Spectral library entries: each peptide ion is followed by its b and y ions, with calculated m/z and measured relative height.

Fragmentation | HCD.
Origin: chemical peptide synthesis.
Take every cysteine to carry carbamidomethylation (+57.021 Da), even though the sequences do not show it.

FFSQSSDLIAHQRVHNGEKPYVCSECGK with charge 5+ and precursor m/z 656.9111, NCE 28
'147.113': 141 "y1", '204.134': 88 "y2", '295.144': 379 "b2",
'364.165': 162 "y3", '382.176': 59 "b3", '550.231': 189 "y9²⁺",
'642.319': 74 "b17³⁺", '683.319': 187 "y17³⁺", '729.006': 263 "y18³⁺",
'740.270': 190 "y6", '752.685': 408 "y19³⁺", '759.378': 46 "b13²⁺",
'790.379': 175 "y20³⁺", '828.074': 130 "y21³⁺", '839.339': 122 "y7",
'866.416': 99 "y22³⁺", '895.427': 221 "y23³⁺", '924.438': 1000 "y24³⁺",
'1099.455': 224 "y9"

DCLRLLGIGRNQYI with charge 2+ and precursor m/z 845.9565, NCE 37
'132.102': 33 "y1", '276.065': 403 "b2", '295.165': 82 "y2",
'389.149': 89 "b3", '537.267': 10 "y4", '545.250': 173 "b4",
'577.827': 163 "b10²⁺", '634.848': 82 "b11²⁺", '651.886': 51 "y11²⁺",
'658.334': 60 "b5", '693.368': 23 "y5", '698.878': 57 "b12²⁺",
'750.389': 148 "y6", '771.418': 151 "b6", '780.409': 84 "b13²⁺",
'788.443': 1000 "y13²⁺", '828.440': 155 "b7", '863.473': 49 "y7",
'920.495': 369 "y8", '941.524': 175 "b8", '998.545': 64 "b9",
'1033.579': 243 "y9", '1146.663': 203 "y10", '1154.646': 16 "b10",
'1268.689': 20 "b11"

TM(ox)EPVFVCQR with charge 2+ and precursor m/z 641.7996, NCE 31
'175.119': 560 "y1", '249.090': 560 "b2", '378.133': 280 "b3",
'453.237': 171 "y7²⁺", '463.208': 182 "y3", '562.277': 177 "y4",
'709.345': 404 "y5", '808.413': 89 "y6", '905.466': 1000 "y7",
'1034.509': 473 "y8"

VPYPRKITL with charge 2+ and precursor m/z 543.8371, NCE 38
'132.102': 45 "y1", '197.128': 118 "b2", '233.150': 73 "y2",
'360.192': 8 "b3", '364.245': 75 "y6²⁺", '371.224': 5 "b6²⁺",
'427.766': 9 "b7²⁺", '445.777': 45 "y7²⁺", '474.329': 19 "y4",
'494.303': 224 "y8²⁺", '630.430': 35 "y5", '727.482': 1000 "y6",
'741.441': 57 "b6", '854.525': 17 "b7", '890.546': 370 "y7",
'955.572': 6 "b8", '987.599': 309 "y8"

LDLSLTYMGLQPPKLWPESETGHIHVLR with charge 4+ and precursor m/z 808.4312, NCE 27
'175.119': 97 "y1", '229.118': 513 "b2", '288.203': 21 "y2",
'342.202': 233 "b3", '387.271': 58 "y3", '387.740': 35 "y6²⁺",
'416.251': 48 "y7²⁺", '429.234': 280 "b4", '466.775': 109 "y8²⁺",
'524.330': 164 "y4", '531.296': 21 "y9²⁺", '542.318': 95 "b5",
'574.812': 65 "y10²⁺", '633.679': 22 "y16³⁺", '637.414': 62 "y5",
'643.366': 78 "b6", '666.030': 467 "y17³⁺", '687.860': 297 "y12²⁺",
'708.716': 25 "y18³⁺", '746.411': 40 "y19³⁺", '765.418': 427 "y20³⁺",
'774.473': 27 "y6", '780.900': 110 "y13²⁺", '809.099': 1000 "y21³⁺",
'831.495': 62 "y7", '837.442': 31 "y14²⁺", '863.453': 555 "y22³⁺",
'897.135': 914 "y23³⁺", '901.489': 28 "y15²⁺", '934.830': 288 "y24³⁺",
'950.015': 69 "y16²⁺", '963.841': 334 "y25³⁺", '998.542': 996 "y17²⁺",
'1001.536': 142 "y26³⁺", '1039.878': 88 "y27³⁺", '1061.585': 39 "y9",
'1062.571': 86 "y18²⁺", '1147.624': 170 "y20²⁺", '1148.617': 160 "y10",
'1213.144': 87 "y21²⁺", '1345.200': 34 "y23²⁺", '1374.712': 117 "y12"

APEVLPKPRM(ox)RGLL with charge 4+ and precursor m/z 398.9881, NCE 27
'132.102': 16 "y1", '169.097': 22 "b2", '298.140': 19 "b3",
'361.887': 48 "y9³⁺", '381.226': 1000 "y6²⁺", '397.208': 26 "b4",
'399.581': 20 "y10³⁺", '429.753': 138 "y7²⁺", '431.248': 2 "b11³⁺",
'432.604': 12 "y11³⁺", '450.255': 3 "b12³⁺", '475.618': 35 "y12³⁺",
'487.950': 3 "b13³⁺", '493.800': 25 "y8²⁺", '494.801': 3 "b9²⁺",
'507.969': 816 "y13³⁺", '542.326': 378 "y9²⁺", '598.868': 138 "y10²⁺",
'648.403': 249 "y11²⁺", '712.924': 168 "y12²⁺"

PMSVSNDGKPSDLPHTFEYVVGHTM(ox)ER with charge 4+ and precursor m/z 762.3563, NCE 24
'175.119': 237 "y1", '229.101': 458 "b2", '316.133': 296 "b3",
'345.155': 129 "y5²⁺", '373.666': 115 "y6²⁺", '415.201': 168 "b4",
'423.200': 199 "y7²⁺", '541.252': 146 "y13³⁺", '573.603': 280 "y14³⁺",
'608.269': 89 "b12²⁺", '611.298': 364 "y15³⁺", '616.276': 102 "b6",
'647.300': 219 "b18³⁺", '664.811': 118 "b13²⁺", '689.304': 218 "y5",
'692.322': 248 "y11²⁺", '701.654': 327 "b19³⁺", '711.002': 607 "y18³⁺",
'731.303': 275 "b7", '734.677': 128 "b20³⁺", '772.707': 332 "y20³⁺",
'811.375': 226 "y13²⁺", '845.393': 387 "y7", '859.901': 262 "y14²⁺",
'878.075': 464 "y23³⁺", '916.443': 326 "y15²⁺", '940.108': 1000 "y25³⁺",
'944.462': 227 "y8", '983.788': 211 "y26³⁺", '1065.999': 484 "y18²⁺"

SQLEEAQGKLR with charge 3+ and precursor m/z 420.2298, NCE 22
'175.119': 10 "y1", '208.653': 1 "y3²⁺", '216.098': 252 "b2",
'237.163': 4 "y4²⁺", '288.203': 10 "y2", '301.193': 8 "y5²⁺",
'329.182': 24 "b3", '336.711': 28 "y6²⁺", '401.233': 85 "y7²⁺",
'416.298': 5 "y3", '458.225': 2 "b4", '465.754': 234 "y8²⁺",
'473.319': 37 "y4", '522.296': 1000 "y9²⁺", '586.325': 13 "y10²⁺",
'587.267': 2 "b5", '601.378': 20 "y5", '658.304': 2 "b6",
'672.415': 23 "y6", '801.458': 30 "y7", '930.500': 5 "y8"

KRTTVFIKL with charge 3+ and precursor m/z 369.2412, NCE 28
'132.102': 557 "y1", '260.197': 1000 "y2", '260.678': 133 "y4²⁺",
'293.687': 66 "b5²⁺", '373.281': 214 "y3", '487.299': 122 "b4",
'520.349': 341 "y4", '586.367': 127 "b5", '619.418': 49 "y5",
'733.436': 303 "b6", '846.520': 152 "b7"